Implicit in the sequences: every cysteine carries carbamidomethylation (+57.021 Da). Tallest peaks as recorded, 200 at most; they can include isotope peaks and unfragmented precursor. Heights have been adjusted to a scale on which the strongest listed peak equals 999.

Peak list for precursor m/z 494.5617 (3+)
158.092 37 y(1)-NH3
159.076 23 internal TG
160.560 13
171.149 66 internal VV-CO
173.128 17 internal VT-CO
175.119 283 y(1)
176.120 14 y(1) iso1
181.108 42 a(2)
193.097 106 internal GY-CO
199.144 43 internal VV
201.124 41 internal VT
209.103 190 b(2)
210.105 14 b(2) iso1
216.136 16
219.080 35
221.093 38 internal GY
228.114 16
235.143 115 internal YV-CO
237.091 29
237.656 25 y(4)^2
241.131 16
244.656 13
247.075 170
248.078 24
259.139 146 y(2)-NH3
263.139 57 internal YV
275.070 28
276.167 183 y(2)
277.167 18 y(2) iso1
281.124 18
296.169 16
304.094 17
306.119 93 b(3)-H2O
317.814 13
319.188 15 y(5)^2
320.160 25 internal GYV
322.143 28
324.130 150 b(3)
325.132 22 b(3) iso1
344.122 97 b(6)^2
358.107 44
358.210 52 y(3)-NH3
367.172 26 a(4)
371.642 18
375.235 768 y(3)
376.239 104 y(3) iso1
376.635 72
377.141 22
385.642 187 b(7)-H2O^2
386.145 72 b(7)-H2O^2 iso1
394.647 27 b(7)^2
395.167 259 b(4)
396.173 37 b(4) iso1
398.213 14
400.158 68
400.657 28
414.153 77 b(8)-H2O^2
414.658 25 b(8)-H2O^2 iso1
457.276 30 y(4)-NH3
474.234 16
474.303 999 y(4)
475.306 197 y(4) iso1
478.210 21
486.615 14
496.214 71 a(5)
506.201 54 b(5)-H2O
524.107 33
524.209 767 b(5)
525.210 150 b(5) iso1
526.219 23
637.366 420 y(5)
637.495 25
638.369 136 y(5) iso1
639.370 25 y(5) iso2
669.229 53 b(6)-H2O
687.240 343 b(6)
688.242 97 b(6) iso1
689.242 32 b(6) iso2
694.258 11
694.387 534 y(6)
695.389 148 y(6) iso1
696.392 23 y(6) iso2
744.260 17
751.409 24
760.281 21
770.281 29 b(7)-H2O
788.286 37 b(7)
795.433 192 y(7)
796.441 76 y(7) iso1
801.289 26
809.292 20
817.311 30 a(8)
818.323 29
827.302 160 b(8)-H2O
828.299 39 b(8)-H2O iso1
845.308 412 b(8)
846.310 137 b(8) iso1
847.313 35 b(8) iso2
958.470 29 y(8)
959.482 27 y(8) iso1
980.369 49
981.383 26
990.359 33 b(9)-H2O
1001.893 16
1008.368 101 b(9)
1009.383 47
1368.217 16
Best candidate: HADAEM[Dioxidation]TGYVVTR, 0.90
Molecular formula: C61H96N18O23S
Theoretical neutral mass: 1480.6616 Da
Error: +1.1 ppm
Intensity explained: 89%
Cleavages seen: 11 of 12
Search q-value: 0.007
Protein's organism: Homo sapiens
Precursor neutral mass: 1480.663 Da
Order not fixed by the main ion series: H1-A2

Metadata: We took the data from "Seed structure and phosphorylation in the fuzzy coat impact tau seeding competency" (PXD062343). The biological material was derived from Homo sapiens. Conditions of this sample: treatment: GSK3 beta + SAPK4 (MAPK13) + CK1 delta kinases. Digested with trypsin. Spectra from Orbitrap Exploris 480, fragmentation method HCD.